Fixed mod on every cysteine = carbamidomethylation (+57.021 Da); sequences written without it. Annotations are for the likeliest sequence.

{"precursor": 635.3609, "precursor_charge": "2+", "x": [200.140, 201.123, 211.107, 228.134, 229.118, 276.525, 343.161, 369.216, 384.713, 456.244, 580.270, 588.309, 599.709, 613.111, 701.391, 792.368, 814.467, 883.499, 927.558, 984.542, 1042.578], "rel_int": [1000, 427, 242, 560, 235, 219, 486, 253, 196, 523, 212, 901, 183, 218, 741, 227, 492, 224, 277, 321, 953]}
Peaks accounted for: 200.14 a2 | 201.12 int(LD-CO) | 211.11 b2-NH3 | 228.13 b2 | 229.12 int(LD) | 343.16 b3 | 456.24 b4 | 588.31 y5 | 701.39 y6 | 814.47 y7 | 927.56 y8 | 1042.58 y9
Top candidate: NLDLLLGLENR, almost certain, 99%
Chemical formula: C55H96N16O18 | Precursor mass error: -1.3 ppm | Bonds covered: 5 of 10 | Precursor neutral mass: 1268.707 Da

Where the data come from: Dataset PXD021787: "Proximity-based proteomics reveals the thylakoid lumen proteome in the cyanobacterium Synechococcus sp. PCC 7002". Species listed for the study: Synechococcus sp. and Picosynechococcus sp. PCC 7002. Conditions of this sample: strain: PCC 7002; material: cells; medium: A+ medium, 37 °C, continuous light; treatment: biotin-phenol 2.5 mM 30 min then H2O2 10 mM 1 min (APEX2 labelling); extract: streptavidin enrichment of biotinylated proteins, on-bead trypsin digest. Enzyme: trypsin. For these measurements the instrument was Q Exactive HF-X. The software merged each recognised isotope cluster into one peak at charge 1.